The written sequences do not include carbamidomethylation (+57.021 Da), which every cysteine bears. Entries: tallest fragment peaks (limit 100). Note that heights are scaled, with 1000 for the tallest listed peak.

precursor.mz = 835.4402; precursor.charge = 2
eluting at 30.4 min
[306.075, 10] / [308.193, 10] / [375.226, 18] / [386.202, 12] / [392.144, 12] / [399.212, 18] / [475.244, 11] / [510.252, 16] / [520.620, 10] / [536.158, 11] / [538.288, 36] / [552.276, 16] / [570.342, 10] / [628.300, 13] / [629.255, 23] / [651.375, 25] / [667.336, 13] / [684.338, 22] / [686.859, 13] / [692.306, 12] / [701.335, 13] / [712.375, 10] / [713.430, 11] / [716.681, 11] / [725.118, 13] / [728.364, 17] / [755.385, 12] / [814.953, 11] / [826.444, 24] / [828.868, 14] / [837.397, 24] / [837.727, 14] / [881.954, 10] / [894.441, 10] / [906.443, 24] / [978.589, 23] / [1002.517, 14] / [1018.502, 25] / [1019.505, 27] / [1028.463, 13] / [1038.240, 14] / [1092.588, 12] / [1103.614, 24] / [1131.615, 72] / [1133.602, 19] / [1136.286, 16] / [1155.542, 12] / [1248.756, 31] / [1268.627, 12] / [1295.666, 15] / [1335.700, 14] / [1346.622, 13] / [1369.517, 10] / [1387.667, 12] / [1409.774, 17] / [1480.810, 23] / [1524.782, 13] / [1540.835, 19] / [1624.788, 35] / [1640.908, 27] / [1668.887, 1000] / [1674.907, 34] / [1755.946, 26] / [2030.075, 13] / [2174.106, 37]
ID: AFSDRN[Deamidated]TLIIYLDK [0.45]; or other [0.55]
Assignments:
- y3, 375.226
- b9++, 510.252
- y4, 538.288
- y5, 651.375
- b6, 692.306
- parent-H2O++, 826.444
- b8, 906.443
- y8, 978.589
- b9, 1019.505
- b11, 1295.666

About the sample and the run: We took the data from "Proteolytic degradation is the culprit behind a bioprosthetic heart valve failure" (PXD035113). Sample origin: Homo sapiens. Proteolysis: trypsin. Which instrument? maXis.